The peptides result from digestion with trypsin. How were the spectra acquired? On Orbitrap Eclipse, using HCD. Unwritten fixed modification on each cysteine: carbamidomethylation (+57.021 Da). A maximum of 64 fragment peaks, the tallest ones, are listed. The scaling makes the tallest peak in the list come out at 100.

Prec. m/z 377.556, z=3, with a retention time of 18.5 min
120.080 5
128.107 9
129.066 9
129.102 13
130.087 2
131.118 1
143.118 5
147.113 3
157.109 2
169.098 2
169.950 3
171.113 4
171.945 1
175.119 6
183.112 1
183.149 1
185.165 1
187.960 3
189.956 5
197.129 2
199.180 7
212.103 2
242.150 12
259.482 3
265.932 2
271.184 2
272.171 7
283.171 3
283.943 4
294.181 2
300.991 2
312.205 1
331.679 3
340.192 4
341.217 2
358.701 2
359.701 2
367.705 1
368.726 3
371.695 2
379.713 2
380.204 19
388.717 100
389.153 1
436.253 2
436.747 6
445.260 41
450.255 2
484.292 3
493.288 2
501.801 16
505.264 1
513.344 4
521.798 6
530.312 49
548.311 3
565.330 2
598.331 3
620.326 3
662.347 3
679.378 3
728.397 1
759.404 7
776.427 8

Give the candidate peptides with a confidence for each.
AGLLPNHRPR (0.99)

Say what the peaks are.
  175.12 y1 +R
  272.17 y2 +P
  565.33 y4 +HR
  283.17 y4++
  679.38 y5 +N
  340.19 y5++
  776.43 y6 +P
  388.72 y6++
  445.26 y7++ +L
  501.80 y8++ +L
  530.31 y9++ +G
  129.07 b2 +AG
  242.15 b3 +L
  157.11 y1-H2O
  662.35 y5-NH3
  331.68 y5-NH3++
  759.40 y6-NH3
  380.20 y6-NH3++
  436.75 y7-NH3++
  493.29 y8-NH3++
  521.80 y9-NH3++
  143.12 internal GL-CO
  171.11 internal GL
  212.10 internal PN
  505.26 internal PNHR

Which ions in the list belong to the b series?
b2 and b3.